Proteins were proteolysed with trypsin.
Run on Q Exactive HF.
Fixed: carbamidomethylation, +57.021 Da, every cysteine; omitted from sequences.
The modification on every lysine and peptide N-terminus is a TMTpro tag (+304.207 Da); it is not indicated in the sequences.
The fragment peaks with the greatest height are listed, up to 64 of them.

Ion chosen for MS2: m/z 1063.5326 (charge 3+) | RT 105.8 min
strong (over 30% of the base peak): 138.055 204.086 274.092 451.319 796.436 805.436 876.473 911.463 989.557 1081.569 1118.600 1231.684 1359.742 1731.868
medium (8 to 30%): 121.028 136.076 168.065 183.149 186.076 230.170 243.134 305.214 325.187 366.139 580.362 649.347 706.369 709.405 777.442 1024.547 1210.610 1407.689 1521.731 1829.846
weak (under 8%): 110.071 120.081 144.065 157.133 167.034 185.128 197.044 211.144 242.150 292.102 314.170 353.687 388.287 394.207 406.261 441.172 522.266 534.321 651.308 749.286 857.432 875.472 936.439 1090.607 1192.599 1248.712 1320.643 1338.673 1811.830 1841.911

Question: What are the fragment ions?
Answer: 157.133 -> internal-AL-28, 183.149 -> internal-PL-28, 185.128 -> internal-AL, 211.144 -> internal-PL, 242.150 -> internal-IQ, 243.134 -> internal-LE, 305.214 -> intact tag, 314.170 -> internal-ALE, 325.187 -> internal-PLN, 406.261 -> b1, 451.319 -> y1, 534.321 -> b2, 580.362 -> y2, 649.347 -> b3, 706.369 -> b4, 709.405 -> y3, 749.286 -> internal-PLNS[+79.9663]QE, 777.442 -> a5, 796.436 -> y4, 805.436 -> b5, 876.473 -> b6, 911.463 -> y5, 989.557 -> b7, 1024.547 -> y6, 1081.569 -> y7, 1090.607 -> a8, 1118.600 -> b8, 1210.610 -> y8, 1231.684 -> b9, 1338.673 -> y9, 1359.742 -> b10, 1407.689 -> y10-98, 1521.731 -> y11-98, 1731.868 -> y13-98, 1811.830 -> y13-18, 1829.846 -> y13

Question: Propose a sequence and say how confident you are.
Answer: TQDGVALEIQPLNS[+79.9663]QEGLDSEEK
P(correct): 99%

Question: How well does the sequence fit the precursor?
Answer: m/z calculated: 1063.5334. Resulting error: -0.7 ppm.

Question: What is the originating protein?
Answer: Plasma membrane calcium-transporting ATPase 4 (Atp2b4, Q64542), residues 315 to 337; the same sequence is also encoded elsewhere (other genes: 1).

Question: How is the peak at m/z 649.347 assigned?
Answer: The signal at m/z 649.347 corresponds to b3, namely the first 3 residues (TQD), charge 1+.